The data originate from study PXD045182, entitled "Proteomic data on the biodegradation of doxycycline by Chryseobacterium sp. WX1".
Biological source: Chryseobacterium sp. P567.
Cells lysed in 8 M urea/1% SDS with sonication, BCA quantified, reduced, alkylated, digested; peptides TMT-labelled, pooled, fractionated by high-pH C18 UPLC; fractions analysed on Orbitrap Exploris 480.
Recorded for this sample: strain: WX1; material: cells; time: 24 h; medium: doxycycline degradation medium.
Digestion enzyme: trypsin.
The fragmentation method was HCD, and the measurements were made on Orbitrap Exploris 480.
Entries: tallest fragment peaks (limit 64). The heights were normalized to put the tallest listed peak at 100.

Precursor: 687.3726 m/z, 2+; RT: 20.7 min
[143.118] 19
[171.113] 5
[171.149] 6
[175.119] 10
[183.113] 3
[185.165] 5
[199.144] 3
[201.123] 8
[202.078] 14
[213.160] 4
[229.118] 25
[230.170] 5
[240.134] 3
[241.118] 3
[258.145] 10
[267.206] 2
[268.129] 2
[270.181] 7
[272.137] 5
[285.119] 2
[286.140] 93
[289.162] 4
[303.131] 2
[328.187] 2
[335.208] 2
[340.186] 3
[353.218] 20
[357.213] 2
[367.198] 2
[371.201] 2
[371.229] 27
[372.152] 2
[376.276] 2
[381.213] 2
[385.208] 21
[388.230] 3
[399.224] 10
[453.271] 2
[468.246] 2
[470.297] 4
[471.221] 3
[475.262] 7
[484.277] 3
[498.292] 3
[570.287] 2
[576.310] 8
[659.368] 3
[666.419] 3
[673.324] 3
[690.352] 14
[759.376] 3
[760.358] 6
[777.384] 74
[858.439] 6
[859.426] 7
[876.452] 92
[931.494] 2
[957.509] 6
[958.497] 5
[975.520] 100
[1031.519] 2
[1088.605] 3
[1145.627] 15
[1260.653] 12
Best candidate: IDGIVVSNTSVNR
Match probability: 99%
Next best: nothing close
Formula: C57H100N18O21 | Calculated mass: 1372.7310 Da | Precursor mass error: -0.3 ppm | Bonds covered: 12 of 12 | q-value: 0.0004 | Residues the ladder does not order: none
Annotated peaks: 143.118 (int(GI-CO)), 171.113 (int(GI)), 171.149 (int(VV-CO)), 175.119 (y1), 185.165 (int(IV-CO)), 199.144 (int(VV)), 201.123 (a2), 213.160 (int(IV)), 229.118 (b2), 258.145 (a3), 268.129 (b3-H2O), 270.181 (int(GIV)), 272.137 (y2-NH3), 285.119 (int(SNT-H2O)), 286.140 (b3), 289.162 (y2), 303.131 (int(SNT)), 371.201 (y3-NH3), 371.229 (a4), 381.213 (b4-H2O), 385.208 (int(DGIV)), 388.230 (y3), 399.224 (b4), 470.297 (a5), 475.262 (y4), 498.292 (b5), 576.310 (y5), 673.324 (y6-NH3), 690.352 (y6), 759.376 (y7-H2O), 760.358 (y7-NH3), 777.384 (y7), 858.439 (y8-H2O), 859.426 (y8-NH3), 876.452 (y8), 957.509 (y9-H2O), 958.497 (y9-NH3), 975.520 (y9), 1088.605 (y10), 1145.627 (y11), 1260.653 (y12)